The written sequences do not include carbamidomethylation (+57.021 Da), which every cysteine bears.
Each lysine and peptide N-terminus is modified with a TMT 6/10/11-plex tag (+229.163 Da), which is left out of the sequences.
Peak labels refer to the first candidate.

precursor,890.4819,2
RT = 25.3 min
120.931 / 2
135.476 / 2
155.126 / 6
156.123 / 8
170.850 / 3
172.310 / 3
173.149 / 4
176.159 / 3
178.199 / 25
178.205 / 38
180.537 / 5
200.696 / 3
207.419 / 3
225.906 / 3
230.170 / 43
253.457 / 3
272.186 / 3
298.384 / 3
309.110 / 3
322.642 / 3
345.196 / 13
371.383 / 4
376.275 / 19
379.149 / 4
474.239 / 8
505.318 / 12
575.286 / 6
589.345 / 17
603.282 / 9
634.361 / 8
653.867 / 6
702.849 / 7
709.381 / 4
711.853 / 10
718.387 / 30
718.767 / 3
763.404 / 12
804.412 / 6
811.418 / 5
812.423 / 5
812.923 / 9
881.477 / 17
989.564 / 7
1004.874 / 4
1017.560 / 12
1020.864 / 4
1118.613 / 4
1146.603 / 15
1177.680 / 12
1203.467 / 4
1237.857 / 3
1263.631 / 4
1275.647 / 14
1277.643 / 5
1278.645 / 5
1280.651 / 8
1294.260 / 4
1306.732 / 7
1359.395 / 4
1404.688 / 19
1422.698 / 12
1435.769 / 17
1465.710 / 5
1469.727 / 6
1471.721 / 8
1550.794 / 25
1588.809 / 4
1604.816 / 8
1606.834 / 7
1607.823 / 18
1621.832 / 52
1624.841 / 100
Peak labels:
230.170  intact tag
718.387  y8++
1404.688  b8+
376.275  y1+
1435.769  y8+
589.345  y6++
881.477  prec-H2O++
1146.603  b6+
1275.647  b7+
345.196  b1+
1177.680  y6+
763.404  y4+
505.318  y2+
1017.560  b5+
603.282  b3+
634.361  y3+
474.239  b2+
989.564  a5+
702.849  b8++
1306.732  y7+
575.286  a3+
653.867  y7++
1118.613  a6+
709.381  y8-H2O++
Best candidate: DEEGKEEEK (99%)
Modifications: only the fixed ones
Monoisotopic mass: 1778.9507 Da
Bond coverage: 7 of 8
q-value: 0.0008
Protein's organism: Mus musculus
Residues the ladder does not order: G4-K5

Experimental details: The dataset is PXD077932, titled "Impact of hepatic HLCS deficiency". Species sampled: Mus musculus. Sample details: run type: fraction series; material: liver; genotype: Hlcs floxed; time: 24 h fasted; tmt mix: eGFP-injected control and iCre-injected Hlcs liver knockout; fraction: 4. The proteins were cleaved with trypsin. For these measurements the instrument was Orbitrap Fusion Lumos and fragmentation was done by HCD.